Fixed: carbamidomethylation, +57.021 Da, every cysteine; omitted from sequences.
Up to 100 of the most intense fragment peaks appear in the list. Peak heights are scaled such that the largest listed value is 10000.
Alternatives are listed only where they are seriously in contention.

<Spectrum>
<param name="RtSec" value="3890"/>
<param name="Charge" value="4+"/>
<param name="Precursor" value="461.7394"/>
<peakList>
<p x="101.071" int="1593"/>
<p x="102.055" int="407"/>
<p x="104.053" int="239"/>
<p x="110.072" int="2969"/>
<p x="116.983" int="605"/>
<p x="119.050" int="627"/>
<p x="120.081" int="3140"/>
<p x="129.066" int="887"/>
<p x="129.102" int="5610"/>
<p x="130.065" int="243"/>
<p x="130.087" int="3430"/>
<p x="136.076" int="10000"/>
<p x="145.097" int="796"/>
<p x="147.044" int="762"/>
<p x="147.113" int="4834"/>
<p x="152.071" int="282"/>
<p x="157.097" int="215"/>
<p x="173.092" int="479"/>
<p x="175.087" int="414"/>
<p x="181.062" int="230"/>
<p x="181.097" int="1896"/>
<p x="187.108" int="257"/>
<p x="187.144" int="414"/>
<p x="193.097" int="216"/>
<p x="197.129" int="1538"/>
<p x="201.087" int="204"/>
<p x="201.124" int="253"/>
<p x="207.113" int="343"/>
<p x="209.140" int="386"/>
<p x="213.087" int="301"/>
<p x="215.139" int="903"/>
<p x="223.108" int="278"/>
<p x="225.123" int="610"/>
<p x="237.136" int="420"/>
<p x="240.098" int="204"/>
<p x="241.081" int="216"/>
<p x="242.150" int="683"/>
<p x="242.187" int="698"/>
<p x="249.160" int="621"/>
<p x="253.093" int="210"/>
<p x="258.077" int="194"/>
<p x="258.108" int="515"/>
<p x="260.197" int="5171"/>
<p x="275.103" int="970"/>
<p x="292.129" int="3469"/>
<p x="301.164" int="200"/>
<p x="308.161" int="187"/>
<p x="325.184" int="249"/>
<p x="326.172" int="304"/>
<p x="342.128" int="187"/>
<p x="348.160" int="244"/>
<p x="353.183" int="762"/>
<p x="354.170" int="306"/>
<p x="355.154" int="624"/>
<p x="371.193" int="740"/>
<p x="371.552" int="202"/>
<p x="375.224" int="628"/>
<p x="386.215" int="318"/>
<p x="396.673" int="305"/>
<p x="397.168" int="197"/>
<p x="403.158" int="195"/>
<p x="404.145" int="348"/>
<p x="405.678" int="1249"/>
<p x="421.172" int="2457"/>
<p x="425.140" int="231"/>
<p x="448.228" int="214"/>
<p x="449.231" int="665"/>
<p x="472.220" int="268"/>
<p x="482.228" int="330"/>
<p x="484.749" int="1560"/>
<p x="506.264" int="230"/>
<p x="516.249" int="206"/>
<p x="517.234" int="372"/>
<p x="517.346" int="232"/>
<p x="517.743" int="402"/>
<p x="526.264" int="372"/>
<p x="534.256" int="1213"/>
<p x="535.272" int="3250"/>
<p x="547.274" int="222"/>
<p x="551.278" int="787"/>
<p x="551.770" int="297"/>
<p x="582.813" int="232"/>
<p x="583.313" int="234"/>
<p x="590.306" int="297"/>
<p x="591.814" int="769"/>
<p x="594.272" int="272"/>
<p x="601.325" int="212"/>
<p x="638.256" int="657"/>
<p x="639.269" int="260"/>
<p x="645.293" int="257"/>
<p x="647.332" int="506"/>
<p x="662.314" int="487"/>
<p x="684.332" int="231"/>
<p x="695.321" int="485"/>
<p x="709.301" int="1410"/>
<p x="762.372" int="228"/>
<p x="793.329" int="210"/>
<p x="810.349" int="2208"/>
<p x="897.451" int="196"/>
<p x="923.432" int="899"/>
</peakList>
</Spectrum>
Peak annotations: y1 +K = 147.11; y2 +L = 260.20; y3 +D = 375.22; y5 +GD = 547.27; y6 +H = 684.33; y8 +GR = 897.45; y8^2 = 449.23; y9^2 +A = 484.75; y10^2 +T = 535.27; y11^2 +I = 591.81; b2 +YQ = 292.13; b3 +E = 421.17; b4 +L = 534.26; b5 +Q = 662.31; y1-H2O = 129.10; y1-NH3 = 130.09; y2-H2O = 242.19; y10-H2O^2 = 526.26; y11-H2O^2 = 582.81; y12-NH3^2 = 647.33; b2-NH3 = 275.10; b3-H2O = 403.16; b3-NH3 = 404.15; b4-H2O = 516.25; b4-NH3 = 517.23; b5-NH3 = 645.29; a4 = 506.26; int(AG) = 129.07; int(TA-CO) = 145.10; int(TA) = 173.09; int(IT-CO) = 187.14; int(IT-H2O) = 197.13; int(IT) = 215.14; int(QE-H2O) = 240.10; int(LQ) = 242.15; int(QE) = 258.11; int(QEL-H2O) = 353.18; int(QEL) = 371.19; int(TAGR) = 386.22; int(HGDD) = 425.14; Q immonium = 101.07; E immonium = 102.06; H immonium = 110.07; Y immonium = 136.08; y11-H2O^2+i = 583.31
Top candidate: YQELQITAGRHGDDLK
Probability: 0.99
Close rivals: n/a
Calculated monoisotopic mass: 1842.9224 Da
Mass error: +3.3 ppm
Share of listed intensity explained: 70%
Bonds covered: 12 of 15
Protein: Keratin, type II cytoskeletal 1b (KRT77, Q7Z794)
Position in protein: 361-376
Neutral mass: 1842.928 Da

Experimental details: Source organism: Homo sapiens. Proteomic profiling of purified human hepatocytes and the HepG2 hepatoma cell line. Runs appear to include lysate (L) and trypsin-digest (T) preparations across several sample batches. Recorded for this sample: method: Q Exactive, LC-MS/MS. Proteolysis: trypsin. Fragmentation = HCD.